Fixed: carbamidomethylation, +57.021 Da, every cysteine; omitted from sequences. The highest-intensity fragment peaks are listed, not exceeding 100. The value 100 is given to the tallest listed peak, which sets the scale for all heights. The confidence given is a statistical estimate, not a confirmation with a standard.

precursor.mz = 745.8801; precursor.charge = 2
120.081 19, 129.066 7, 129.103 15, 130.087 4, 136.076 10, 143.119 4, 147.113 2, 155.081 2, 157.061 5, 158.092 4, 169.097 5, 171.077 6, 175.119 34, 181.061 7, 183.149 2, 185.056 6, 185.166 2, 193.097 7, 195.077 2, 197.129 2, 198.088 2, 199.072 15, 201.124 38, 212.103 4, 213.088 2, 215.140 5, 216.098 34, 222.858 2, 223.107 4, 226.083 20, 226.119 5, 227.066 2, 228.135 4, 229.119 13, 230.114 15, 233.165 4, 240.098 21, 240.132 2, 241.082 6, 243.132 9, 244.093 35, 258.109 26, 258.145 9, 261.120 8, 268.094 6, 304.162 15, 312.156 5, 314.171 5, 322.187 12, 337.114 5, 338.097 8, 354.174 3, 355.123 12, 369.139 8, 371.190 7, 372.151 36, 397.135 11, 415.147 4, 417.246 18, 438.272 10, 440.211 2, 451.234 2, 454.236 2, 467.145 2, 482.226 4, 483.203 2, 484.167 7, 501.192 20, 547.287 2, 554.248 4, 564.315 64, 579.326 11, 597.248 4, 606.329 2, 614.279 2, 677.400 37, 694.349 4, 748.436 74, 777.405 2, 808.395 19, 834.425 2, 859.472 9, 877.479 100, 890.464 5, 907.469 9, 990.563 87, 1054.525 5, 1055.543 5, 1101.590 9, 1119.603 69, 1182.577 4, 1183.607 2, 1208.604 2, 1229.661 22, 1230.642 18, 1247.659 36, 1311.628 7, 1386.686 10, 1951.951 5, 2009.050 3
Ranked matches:
#1 NEQELEAIFLER (prob. 99%)
Formula: C65H103N17O23 | Monoisotopic mass: 1489.7413 Da | Precursor mass error: +2.9 ppm | Intensity explained: 69% | Measured neutral mass: 1489.746 Da | Residues whose order the peaks leave open: N1-E2
Peak labels: 120.081 -> F immonium, 158.092 -> y1-NH3, 175.119 -> y1, 215.140 -> int EL-CO, 216.098 -> a2, 226.083 -> b2-H2O, 227.066 -> b2-NH3, 230.114 -> int EQ-CO, 240.098 -> int EQ-H2O, 243.132 -> int EL, 244.093 -> b2, 258.109 -> int EQ, 304.162 -> y2, 314.171 -> int LEA, 355.123 -> b3-NH3, 371.190 -> int QEL, 372.151 -> b3, 417.246 -> y3, 484.167 -> b4-NH3, 501.192 -> b4, 547.287 -> y4-NH3, 564.315 -> y4, 597.248 -> b5-NH3, 614.279 -> b5, 677.400 -> y5, 748.436 -> y6, 859.472 -> y7-H2O, 877.479 -> y7, 990.563 -> y8, 1101.590 -> y9-H2O, 1119.603 -> y9, 1229.661 -> y10-H2O, 1230.642 -> y10-NH3, 1247.659 -> y10

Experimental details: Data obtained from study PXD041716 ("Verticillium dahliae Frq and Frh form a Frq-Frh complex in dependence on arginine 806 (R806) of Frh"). The sample was taken from Verticillium dahliae JR2. Mycelia grown 2 days in simulated xylem medium in light; GFP-trap pull-down; chloroform-methanol extraction; trypsin digestion with RapiGest; StageTip cleanup; LC-MS/MS on Q Exactive HF (HCD); MaxQuant/Perseus label-free analysis. Conditions of this sample: strain: JR2; material: mycelium; medium: simulated xylem medium; time: 2 days; extract: GFP pull-down eluate. The proteins were cleaved with trypsin. The experiment used Q Exactive HF as its mass spectrometer. Fragment m/z values are singly charged equivalents where a charge could be assigned, and as recorded otherwise.